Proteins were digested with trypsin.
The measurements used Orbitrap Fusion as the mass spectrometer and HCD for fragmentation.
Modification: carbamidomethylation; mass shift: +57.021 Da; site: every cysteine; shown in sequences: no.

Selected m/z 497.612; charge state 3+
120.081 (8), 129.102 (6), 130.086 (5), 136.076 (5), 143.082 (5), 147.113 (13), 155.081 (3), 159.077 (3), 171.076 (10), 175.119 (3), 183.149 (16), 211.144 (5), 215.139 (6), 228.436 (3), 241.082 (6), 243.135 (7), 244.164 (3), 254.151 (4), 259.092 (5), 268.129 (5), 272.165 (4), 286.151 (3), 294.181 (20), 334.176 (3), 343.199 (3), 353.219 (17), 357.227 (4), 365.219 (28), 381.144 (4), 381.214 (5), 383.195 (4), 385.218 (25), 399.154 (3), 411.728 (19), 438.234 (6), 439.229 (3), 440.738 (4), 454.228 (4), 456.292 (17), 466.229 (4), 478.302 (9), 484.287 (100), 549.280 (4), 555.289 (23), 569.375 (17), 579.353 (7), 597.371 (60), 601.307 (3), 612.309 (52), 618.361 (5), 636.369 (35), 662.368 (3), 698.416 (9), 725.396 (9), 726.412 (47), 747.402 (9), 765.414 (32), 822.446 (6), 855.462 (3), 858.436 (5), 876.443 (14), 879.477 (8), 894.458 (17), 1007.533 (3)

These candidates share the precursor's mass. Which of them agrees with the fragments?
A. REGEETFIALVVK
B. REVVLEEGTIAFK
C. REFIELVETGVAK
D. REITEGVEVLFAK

Best fit: B
b and y ions matched to peaks: 2 for A, 15 for B, 2 for C and 4 for D.

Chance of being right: 0.99
Fragment ions: b(4) 484.287, b(5) 597.371, b(6) 726.412, y(6) 636.369, y(7) 765.414, y(3) 365.219, b(3) 385.218, b(10)-NH3²⁺ 555.289, y(2) 294.181, a(5) 569.375, y(8) 894.458, a(4) 456.292, y(8)-H2O 876.443, y(1) 147.113, y(4) 478.302, y(7)-H2O 747.402, a(6) 698.416, imm. F 120.081, int LE 243.135, y(5) 579.353, y(1)-H2O 129.102, int EE-H2O 241.082, int TI 215.139, y(1)-NH3 130.086, y(6)-H2O 618.361, int EE 259.092, a(3) 357.227, b(2) 286.151, int GTIA 343.199, b(7) 855.462, y(9) 1007.533, int GT 159.077